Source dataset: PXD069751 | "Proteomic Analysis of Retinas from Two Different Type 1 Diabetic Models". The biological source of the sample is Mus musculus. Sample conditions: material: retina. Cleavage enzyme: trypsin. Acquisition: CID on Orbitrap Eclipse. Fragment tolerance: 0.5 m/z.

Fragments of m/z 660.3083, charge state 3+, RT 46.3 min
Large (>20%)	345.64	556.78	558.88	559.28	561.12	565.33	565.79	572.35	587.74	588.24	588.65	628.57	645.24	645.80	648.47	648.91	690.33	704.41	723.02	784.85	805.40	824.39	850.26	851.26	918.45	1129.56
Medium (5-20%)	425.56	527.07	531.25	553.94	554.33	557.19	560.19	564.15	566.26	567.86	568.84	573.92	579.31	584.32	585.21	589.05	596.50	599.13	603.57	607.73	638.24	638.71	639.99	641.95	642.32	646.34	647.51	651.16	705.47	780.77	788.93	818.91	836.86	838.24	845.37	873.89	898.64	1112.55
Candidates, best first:
1) C[+57.0215]ELSAEC[+57.0215]PNLTDSLLEK 99%
Modified residues: carbamidomethylation on C1 and carbamidomethylation on C7
Calculated monoisotopic mass: 1977.9023 Da
Explained intensity: 40%
Protein: Beta-crystallin B3 (Crybb3, Q9JJU9)
Position in protein: 39-55
Protein's organism: Mus musculus
Measured neutral mass: 1977.903 Da
Order not shown by the fragments: C1-E2, S4-A5, P8-N9, D12-K17
Labelled peaks: 565.33 [y(10)^2], 587.74 [b(10)^2], 850.26 [b(7)], 805.40 [y(7)], 690.33 [b(6)], 1129.56 [y(10)], 704.41 [y(6)], 851.26 [b(7) isotope], 645.80 [y(11)^2], 561.12 [b(5)], 918.45 [y(8)], 638.24 [b(11)^2], 531.25 [b(9)^2], 845.37 [y(15)^2], 1112.55 [y(10)-17], 705.47 [y(6) isotope], 788.93 [y(14)^2]